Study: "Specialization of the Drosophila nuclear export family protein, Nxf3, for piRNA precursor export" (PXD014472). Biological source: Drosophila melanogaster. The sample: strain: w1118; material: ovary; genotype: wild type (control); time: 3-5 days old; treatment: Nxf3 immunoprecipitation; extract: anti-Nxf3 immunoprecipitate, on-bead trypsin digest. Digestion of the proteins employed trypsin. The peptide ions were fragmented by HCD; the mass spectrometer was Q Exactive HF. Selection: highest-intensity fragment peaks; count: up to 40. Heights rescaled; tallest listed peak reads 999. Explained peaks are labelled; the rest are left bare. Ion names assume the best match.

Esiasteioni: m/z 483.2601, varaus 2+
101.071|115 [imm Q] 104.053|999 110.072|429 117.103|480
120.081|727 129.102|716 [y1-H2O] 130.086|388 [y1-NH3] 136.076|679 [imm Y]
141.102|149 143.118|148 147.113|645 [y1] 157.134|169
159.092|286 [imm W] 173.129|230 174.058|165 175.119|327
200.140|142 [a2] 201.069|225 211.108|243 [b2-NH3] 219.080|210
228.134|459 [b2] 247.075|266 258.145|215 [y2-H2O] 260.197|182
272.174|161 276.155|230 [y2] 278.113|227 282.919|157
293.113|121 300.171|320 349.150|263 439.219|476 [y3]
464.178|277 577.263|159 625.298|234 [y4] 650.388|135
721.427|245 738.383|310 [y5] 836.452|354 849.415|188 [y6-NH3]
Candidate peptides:
  VQLWYEK (0.99)
Elemental formula: C47H68N10O12
Calculated monoisotopic mass: 964.5018 Da
Explained intensity: 43%
Backbone bonds with an ion: 5 of 6
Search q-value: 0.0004
Protein match: Putative rRNA methyltransferase (dSpb1, Q9VXK5)
Position in protein: 528-534
Neutral mass: 964.506 Da